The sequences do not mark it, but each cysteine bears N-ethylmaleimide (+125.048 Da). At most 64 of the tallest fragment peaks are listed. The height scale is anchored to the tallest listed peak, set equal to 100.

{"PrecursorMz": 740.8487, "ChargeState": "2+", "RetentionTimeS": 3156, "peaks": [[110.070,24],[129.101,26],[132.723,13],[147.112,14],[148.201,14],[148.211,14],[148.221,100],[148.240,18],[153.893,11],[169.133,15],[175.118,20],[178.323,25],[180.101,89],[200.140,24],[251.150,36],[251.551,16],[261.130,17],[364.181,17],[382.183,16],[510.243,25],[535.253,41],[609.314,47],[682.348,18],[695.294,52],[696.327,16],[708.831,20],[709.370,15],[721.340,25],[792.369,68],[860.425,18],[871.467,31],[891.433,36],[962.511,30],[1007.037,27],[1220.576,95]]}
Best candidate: IM[Oxidation]GSNAVAWMQEK, probability 50%; LM[Oxidation]GSNAVAWMQEK, probability 50%
Measured neutral mass: 1479.683 Da
Peak identities, assuming the first: 129.101 -> y1-H2O+, 147.112 -> y1+, 261.130 -> b2+, 535.253 -> y4+, 721.340 -> y5+, 792.369 -> y6+, 891.433 -> y7+, 1220.576 -> y11+

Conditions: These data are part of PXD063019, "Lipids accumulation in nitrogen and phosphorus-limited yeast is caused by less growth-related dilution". Species listed for the study: Yarrowia lipolytica and Rhodotorula toruloides. Cryomilled cells lysed in SDS, reduced, NEM-alkylated, methanol-chloroform precipitated, UPS2 spiked, LysC/trypsin digested, medium-pH reverse-phase fractionated into 24 fractions; label-free DDA on nLC-1200 with Orbitrap Fusion Lumos, 90-min gradient. The sample: strain: IFO0880; material: cells; method: label-free data-dependent acquisition, Orbitrap Fusion Lumos. The proteins had been digested by trypsin. How were the ions fragmented? By HCD.